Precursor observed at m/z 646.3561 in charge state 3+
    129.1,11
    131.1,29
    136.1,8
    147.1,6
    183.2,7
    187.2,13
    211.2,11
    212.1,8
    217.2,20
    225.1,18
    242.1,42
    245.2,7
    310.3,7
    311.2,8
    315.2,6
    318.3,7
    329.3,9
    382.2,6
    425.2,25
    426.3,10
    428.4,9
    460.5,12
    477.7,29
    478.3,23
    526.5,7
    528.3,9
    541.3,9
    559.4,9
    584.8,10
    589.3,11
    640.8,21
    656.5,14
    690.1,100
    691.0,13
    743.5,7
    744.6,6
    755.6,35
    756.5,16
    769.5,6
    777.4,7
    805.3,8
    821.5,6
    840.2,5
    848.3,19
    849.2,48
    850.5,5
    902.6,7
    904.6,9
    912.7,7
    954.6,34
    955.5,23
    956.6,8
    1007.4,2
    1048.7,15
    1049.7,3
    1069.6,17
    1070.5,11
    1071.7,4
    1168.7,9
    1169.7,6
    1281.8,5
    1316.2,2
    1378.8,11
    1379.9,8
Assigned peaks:
y1+	147.1
y6+	656.5
y7+	743.5
y9+	954.6
y9++	477.7
y10+	1069.6
y11+	1168.7
y11++	584.8
y14++	755.6
y15++	805.3
y16++	848.3
y17++	912.7
b2+	242.1
b4+	428.4
b7+	769.5
y1-H2O+	129.1
y10-H2O++	526.5
b2-NH3+	225.1
b3-H2O+	311.2
b8-H2O+	850.5
b3+ or y3-NH3+	329.3
y13+++ or y4+	460.5
b5+ or y5+	559.4
y13++ or b13++	690.1
y13+ or b13+	1378.8
y9+ M+1	955.5
y10+ M+1	1070.5
y11+ M+1	1169.7
Matches: {"LQSVMPLVDPNSPVNAKK": "99%"}
Modifications: none
Theoretical neutral mass: 1936.0452 Da
Precursor error: +0.7 ppm
Share of listed intensity explained: 55%
Taxon: Mus musculus

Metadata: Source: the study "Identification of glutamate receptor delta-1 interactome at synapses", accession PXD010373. Sampled organism(s): Mus musculus. Conditions of this sample: strain: Swiss; material: brain synaptic membrane fraction; time: postnatal day 15; extract: immunoprecipitation, on-bead tryptic digest. Proteins were cut into peptides with trypsin. Spectra were recorded on Orbitrap Fusion Lumos using HCD fragmentation. Expect fragment mass errors of up to 0.5 m/z.